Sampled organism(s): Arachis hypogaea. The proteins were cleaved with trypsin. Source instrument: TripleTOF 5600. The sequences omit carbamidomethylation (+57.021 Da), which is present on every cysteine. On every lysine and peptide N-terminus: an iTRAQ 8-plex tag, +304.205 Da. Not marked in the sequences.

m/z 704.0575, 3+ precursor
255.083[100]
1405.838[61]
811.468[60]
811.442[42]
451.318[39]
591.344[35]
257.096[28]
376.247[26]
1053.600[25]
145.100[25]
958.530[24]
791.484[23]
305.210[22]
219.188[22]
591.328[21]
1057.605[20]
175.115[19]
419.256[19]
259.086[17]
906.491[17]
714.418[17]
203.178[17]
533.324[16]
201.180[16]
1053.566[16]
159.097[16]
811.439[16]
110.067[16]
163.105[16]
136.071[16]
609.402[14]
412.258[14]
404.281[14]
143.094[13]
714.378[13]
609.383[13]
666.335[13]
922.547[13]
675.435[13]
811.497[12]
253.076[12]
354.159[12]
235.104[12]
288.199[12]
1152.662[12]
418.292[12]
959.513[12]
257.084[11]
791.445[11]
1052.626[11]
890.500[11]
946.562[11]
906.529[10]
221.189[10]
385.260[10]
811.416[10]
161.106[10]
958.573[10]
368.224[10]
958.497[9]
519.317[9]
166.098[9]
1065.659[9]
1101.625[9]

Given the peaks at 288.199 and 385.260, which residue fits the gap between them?
The two peaks differ by 97.061; this matches proline (P), residue mass 97.053.

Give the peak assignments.
m/z 288.20: y2
m/z 385.26: y3
m/z 714.38: y6
m/z 811.44: y7
m/z 958.50: y8
m/z 376.25: b1
m/z 591.34: b3
m/z 791.45: b5
m/z 906.49: b6
m/z 1053.57: b7
m/z 368.22: y3-NH3
m/z 305.21: whole tag

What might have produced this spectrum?
ATNISDFVFPSNQPLR, 0.99

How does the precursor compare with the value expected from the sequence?
Expected m/z 704.0460; deviation +16.3 ppm.

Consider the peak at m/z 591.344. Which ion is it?
m/z 591.344 corresponds to b3, i.e. the first 3 residues (ATN), charge 1+.

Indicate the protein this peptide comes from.
Tyrosinase copper-binding domain-containing protein (Ahy_B03g063277, A0A444ZWV1), residues 117 to 132 (shared; other genes: 1).

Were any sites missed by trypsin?
Zero.